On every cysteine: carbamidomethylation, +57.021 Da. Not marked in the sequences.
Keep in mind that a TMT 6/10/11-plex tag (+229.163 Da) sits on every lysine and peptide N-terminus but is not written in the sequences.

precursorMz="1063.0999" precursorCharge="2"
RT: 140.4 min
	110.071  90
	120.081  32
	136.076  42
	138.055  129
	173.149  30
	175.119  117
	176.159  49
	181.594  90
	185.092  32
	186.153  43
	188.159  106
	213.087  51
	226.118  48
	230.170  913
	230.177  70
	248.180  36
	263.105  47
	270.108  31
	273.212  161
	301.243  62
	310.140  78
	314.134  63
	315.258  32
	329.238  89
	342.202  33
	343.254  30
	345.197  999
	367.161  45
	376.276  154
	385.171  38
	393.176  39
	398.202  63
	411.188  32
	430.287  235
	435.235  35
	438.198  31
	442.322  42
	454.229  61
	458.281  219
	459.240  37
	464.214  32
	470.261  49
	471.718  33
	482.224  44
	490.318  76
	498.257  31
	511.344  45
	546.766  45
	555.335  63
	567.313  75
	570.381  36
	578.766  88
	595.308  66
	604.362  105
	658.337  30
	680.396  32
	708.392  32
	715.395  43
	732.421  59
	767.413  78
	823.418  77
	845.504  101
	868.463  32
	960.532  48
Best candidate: DLPPDTALLDLQNNK [0.99]
Formula: C88[13C]8H159N21[15N]2O30
Precursor mass error: +0.9 ppm
Matched intensity: 61%
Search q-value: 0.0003
Neutral mass: 2124.185 Da
Order not shown by the fragments: P4-D5, A7-L9
What each peak is: 376.276 y1 +K, 490.318 y2 +N, 604.362 y3 +N, 732.421 y4 +Q, 845.504 y5 +L, 960.532 y6 +D, 345.197 b1 +D, 458.281 b2 +L, 555.335 b3 +P, 767.413 b5 +PD, 868.463 b6 +T, 715.395 y4-NH3, 430.287 a2, 310.140 PPD internal, 314.134 PDT internal, 342.202 LLD internal, 385.171 PDTA internal, 411.188 PPDT internal, 470.261 LDLQ internal, 482.224 PPDTA internal, 498.257 PDTAL internal, 595.308 PPDTAL internal, 230.170 intact tag

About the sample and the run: The biological material was derived from Sus scrofa domesticus. Recorded for this sample: material: lung tissue; tmt mix: control and hydrogen sulfide inhalation lung samples; fraction: fraction 4. enzyme=trypsin. Acquisition: HCD on Orbitrap Fusion Lumos.